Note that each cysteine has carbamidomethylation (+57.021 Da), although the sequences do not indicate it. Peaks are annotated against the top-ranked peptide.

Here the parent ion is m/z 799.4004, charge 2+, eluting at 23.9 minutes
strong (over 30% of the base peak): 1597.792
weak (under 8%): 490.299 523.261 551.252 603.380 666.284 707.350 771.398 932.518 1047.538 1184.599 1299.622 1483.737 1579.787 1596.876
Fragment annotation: 490.299 [y4], 603.380 [y5], 932.518 [y9], 1047.538 [y10], 1184.599 [y11], 1299.622 [y12], 1483.737 [y14], 551.252 [b6], 666.284 [b7], 523.261 [a6], 1597.792 [prec]
Sequence: GGALDHDGNGTILTTR (probable, 90%)
PTMs: none | Elemental formula: C65H108N22O25 | Precursor mass error: +0.4 ppm | Explained intensity: 92% | Cleavages seen: 7 of 15 | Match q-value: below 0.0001 | Protein: Porphyromonas-type peptidyl-arginine deiminase (CCNA_00211, A0A0H3C5E1) | Position in protein: 143-158 | Observed mass: 1596.786 Da | Cleavage: one end was not made by the enzyme | Order taken from the database: A3-L4, G8-T11, L13-R16

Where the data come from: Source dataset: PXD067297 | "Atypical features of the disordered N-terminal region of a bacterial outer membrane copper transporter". Species sampled: Caulobacter vibrioides NA1000. The sample: strain: NA1000; medium: PYE. Enzyme: trypsin. Note that the instrument was timsTOF Pro.